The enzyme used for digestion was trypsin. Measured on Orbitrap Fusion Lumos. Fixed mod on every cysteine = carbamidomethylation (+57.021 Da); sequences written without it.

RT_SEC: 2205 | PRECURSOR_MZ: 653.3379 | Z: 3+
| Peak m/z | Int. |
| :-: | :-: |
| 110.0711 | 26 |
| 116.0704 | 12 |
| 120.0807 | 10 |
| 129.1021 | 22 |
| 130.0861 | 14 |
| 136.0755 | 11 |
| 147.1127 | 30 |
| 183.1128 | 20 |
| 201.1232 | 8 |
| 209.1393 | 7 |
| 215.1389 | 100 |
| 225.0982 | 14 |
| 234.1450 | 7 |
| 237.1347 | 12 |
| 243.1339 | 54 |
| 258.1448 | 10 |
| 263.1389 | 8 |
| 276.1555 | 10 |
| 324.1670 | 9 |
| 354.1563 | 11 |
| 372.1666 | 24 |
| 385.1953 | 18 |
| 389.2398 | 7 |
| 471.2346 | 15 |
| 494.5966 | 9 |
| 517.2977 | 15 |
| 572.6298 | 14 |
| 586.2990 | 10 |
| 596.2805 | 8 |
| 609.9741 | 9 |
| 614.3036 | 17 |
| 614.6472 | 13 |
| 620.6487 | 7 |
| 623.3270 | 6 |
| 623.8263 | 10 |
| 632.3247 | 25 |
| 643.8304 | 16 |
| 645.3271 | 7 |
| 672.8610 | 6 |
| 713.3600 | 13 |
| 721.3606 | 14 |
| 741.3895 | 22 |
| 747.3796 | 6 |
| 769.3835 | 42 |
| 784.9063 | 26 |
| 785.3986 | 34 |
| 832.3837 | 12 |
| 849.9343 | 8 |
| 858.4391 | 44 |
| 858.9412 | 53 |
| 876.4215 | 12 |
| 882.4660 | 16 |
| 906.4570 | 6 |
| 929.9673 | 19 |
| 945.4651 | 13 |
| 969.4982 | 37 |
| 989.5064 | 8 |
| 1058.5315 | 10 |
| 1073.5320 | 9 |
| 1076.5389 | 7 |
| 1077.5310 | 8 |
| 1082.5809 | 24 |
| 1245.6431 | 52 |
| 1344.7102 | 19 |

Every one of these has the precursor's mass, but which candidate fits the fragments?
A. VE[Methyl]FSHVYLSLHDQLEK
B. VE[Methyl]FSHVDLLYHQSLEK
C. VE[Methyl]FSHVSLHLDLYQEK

A, VE[Methyl]FSHVYLSLHDQLEK. b and y ions matched in the spectrum: 25 for A, 17 for B and 14 for C.

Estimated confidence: probable, 90%
What each peak is: Imm-H 110.0711; Imm-F 120.0807; y1-H2O 129.1021; y1-NH3 130.0861; Imm-Y 136.0755; y1 147.1127; int(LS-H2O) 183.1128; int(LS) 201.1232; int(HV-CO) 209.1393; a2 215.1389; int(SH) 225.0982; int(HV) 237.1347; b2 243.1339; y2-H2O 258.1448; int(VY) 263.1389; y2 276.1555; int(SHV) 324.1670; int(FSH-H2O) 354.1563; int(FSH) 372.1666; y6^2 385.1953; y3 389.2398; int(FSHV) 471.2346; y4 517.2977; y14^3 572.6298; b5-H2O 596.2805; y10^2 623.3270; y5 632.3247; y11^2 672.8610; b6 713.3600; b12^2 721.3606; y12^2 741.3895; y6 769.3835; y13^2 784.9063; y14-NH3^2 849.9343; y14^2 858.4391; y14^2 iso1 858.9412; b7 876.4215; y7 882.4660; b15^2 906.4570; y15^2 929.9673; y8 969.4982; b8 989.5064; b9-H2O 1058.5315; b9 1076.5389; y9 1082.5809; y10 1245.6431; y11 1344.7102